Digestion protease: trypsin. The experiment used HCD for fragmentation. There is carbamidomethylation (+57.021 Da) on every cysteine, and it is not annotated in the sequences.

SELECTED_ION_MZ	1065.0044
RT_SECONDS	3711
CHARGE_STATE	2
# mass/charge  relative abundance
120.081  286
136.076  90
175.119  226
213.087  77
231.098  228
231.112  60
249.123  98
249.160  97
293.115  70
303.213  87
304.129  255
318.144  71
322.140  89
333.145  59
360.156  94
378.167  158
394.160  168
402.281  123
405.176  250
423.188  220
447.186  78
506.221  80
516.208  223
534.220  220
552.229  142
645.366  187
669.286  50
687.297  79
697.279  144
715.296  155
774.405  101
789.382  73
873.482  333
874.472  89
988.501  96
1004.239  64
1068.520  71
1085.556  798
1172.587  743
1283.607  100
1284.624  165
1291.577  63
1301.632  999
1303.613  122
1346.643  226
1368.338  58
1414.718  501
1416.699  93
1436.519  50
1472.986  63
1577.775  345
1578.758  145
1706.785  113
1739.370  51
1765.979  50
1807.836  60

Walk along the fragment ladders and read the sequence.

Charge 2+ and m/z 1065.0044 put the neutral mass of the precursor at 2127.994 Da.

Stepping through the y ions from the C-terminus, beginning from water plus a proton (19.018):
y1 175.119: +156.101 = R
y2 303.213: +128.094 = K
y3 402.281: +99.068 = V
y5 645.366: +243.085 = perhaps D + Q, or E + N, or G + W (order unknown)
y6 774.405: +129.039 = E
y7 873.482: +99.077 = V
y8 988.501: +115.019 = D
y9 1085.556: +97.055 = P
y10 1172.587: +87.031 = S
y11 1301.632: +129.045 = E
y12 1414.718: +113.086 = L/I
y13 1577.775: +163.057 = Y
MH+ minus the last y ion: 551.23 = a gap, not read here

b series from the N-terminal end, starting value H+ (1.007):
b ion 322.140: +321.133 = a gap, not read here
b ion 423.188: +101.048 = T
b ion 552.229: +129.041 = E
b ion 715.296: +163.067 = Y

From these steps alone: (321.133 Da)TEYLESPDVE(243.085 Da)VKR. Leu and Ile weigh the same, so both are written L.

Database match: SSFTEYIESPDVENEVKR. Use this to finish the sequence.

- SSF: calculated 321.132, observed 321.133
- NE: calculated 243.086, observed 243.085
Whole peptide: calculated 2127.996 Da, measured 2127.994.

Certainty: 0.99
Ions assigned:
y11 1301.632
y9 1085.556
y10 1172.587
y12 1414.718
y13 1577.775
y7 873.482
imm(F) 120.081
b3-H2O 304.129
b4-H2O 405.176
int TE 231.098
y1 175.119
b5-H2O 534.220
b4 423.188
y5 645.366
int TEY 394.160
y11-NH3 1284.624
int FTE 378.167
b6 715.296
b6-H2O 697.279
b5 552.229
y3 402.281
y6 774.405
y11-H2O 1283.607
int FT 249.123
y8 988.501
int FTE-H2O 360.156
imm(Y) 136.076
b3 322.140
y2 303.213
a6 687.297
int PD 213.087
y13^2+ 789.382
y9-NH3 1068.520
int EY 293.115
int FT-H2O 231.112